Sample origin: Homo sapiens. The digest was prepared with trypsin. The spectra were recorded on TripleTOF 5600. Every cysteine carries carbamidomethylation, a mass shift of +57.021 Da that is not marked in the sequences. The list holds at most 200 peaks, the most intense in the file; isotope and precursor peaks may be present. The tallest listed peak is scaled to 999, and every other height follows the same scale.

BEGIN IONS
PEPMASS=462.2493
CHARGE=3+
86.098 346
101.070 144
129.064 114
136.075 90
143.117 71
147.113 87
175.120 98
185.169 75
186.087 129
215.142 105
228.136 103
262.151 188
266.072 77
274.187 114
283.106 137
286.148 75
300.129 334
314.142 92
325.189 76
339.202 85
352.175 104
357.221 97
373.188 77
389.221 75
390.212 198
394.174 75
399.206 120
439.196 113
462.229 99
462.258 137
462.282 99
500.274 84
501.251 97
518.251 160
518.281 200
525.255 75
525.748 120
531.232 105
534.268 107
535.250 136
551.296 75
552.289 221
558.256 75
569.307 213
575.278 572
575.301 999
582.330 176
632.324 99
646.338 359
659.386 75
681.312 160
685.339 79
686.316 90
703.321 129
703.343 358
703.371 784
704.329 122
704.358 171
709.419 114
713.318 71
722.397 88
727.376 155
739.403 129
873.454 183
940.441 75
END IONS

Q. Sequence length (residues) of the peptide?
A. Residue count: 14.

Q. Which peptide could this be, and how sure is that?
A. NGQVIGIGAGQQSR [99%]

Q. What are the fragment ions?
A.
175.120,y1
262.151,y2
390.212,y3
575.301,y5
646.338,y6
703.343,y7
352.175,y7(2+)
873.454,y9
300.129,b3
399.206,b4
569.307,b6
739.403,b8
373.188,y3-NH3
501.251,y4-NH3
558.256,y5-NH3
685.339,y7-H2O
686.316,y7-NH3
283.106,b3-NH3
551.296,b6-H2O
552.289,b6-NH3
722.397,b8-NH3
186.087,internal GQ
228.136,internal QV
86.098,imm L/I
101.070,imm Q

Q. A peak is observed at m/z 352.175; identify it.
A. The annotation at m/z 352.175 is y7(2+), which stands for the last 7 residues (GAGQQSR), charge 2+.

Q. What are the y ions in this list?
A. y1, y2, y3, y5, y6, y7 and y9.

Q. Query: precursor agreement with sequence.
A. The calculated m/z comes out at 462.2479, for an error of +3.0 ppm.

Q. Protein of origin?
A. Bifunctional purine biosynthesis protein ATIC (ATIC, P31939), residues 438 to 451.